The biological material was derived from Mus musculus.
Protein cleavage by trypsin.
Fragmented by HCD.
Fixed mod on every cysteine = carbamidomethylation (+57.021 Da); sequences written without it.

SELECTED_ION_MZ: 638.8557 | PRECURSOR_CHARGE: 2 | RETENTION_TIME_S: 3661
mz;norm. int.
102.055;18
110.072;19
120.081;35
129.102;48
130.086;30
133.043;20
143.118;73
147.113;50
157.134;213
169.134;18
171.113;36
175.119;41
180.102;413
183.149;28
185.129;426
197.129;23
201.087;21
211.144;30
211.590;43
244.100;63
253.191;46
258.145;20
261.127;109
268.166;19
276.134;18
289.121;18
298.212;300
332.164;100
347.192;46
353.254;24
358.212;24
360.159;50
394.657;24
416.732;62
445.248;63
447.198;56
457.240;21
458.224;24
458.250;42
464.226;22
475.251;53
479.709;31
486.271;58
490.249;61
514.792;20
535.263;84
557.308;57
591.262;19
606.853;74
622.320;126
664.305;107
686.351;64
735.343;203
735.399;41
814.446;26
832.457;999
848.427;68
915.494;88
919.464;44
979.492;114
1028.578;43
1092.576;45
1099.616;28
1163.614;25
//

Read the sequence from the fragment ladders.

The precursor has m/z 638.8557 and charge 2+, which gives a neutral mass of 1275.697 Da.

Here is the y series, read from the C-terminus and starting from water plus a proton (19.018):
y1 147.113: +128.095 = K
y3 347.192: +200.079 = a gap, perhaps A + E
y4 475.251: +128.059 = Q
y5 622.320: +147.069 = F
y6 735.399: +113.079 = L/I
y7 832.457: +97.058 = P
y8 979.492: +147.035 = M(+15.99)
y9 1092.576: +113.084 = L/I
y10 1163.614: +71.038 = A
Gap from the last y ion to MH+: 113.09 = L/I

b ladder (N-terminus first), start = proton (1.007):
b2 185.129: +184.122 = a gap, perhaps A + L/I
b3 298.212: +113.083 = L/I
b4 445.248: +147.036 = M(+15.99)

Result: LALM(ox)PLFQ<gap 200.079>K, incomplete where a mass is shown. L stands for leucine or isoleucine, which have the same mass.

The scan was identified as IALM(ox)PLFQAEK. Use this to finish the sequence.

The gap of 200.079 is AE, calculated 200.080.
Calculated mass 1275.690 Da; observed 1275.697 Da.

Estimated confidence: 99%
Interpreted peaks: 102.06 [imm. E] | 120.08 [imm. F] | 129.10 [y1-H2O] | 130.09 [y1-NH3] | 147.11 [y1] | 157.13 [a2] | 183.15 [internal PL-CO] | 185.13 [b2] | 201.09 [internal AE] | 211.14 [internal PL] | 258.15 [y2-H2O] | 261.13 [internal LM(ox)] | 276.13 [internal FQ] | 298.21 [b3] | 332.16 [internal ALM(ox)] | 347.19 [y3] | 358.21 [internal PLF] | 416.73 [y7²⁺] | 445.25 [b4] | 457.24 [y4-H2O] | 458.22 [y4-NH3] | 458.25 [y8-CH4SO²⁺] | 475.25 [y4] | 486.27 [internal PLFQ] | 490.25 [y8²⁺] | 557.31 [internal PLFQA] | 606.85 [p-CH4SO²⁺] | 622.32 [y5] | 686.35 [internal PLFQAE] | 735.40 [y6] | 814.45 [y7-H2O] | 832.46 [y7] | 915.49 [y8-CH4SO] | 979.49 [y8] | 1028.58 [y9-CH4SO] | 1092.58 [y9] | 1099.62 [y10-CH4SO] | 1163.61 [y10]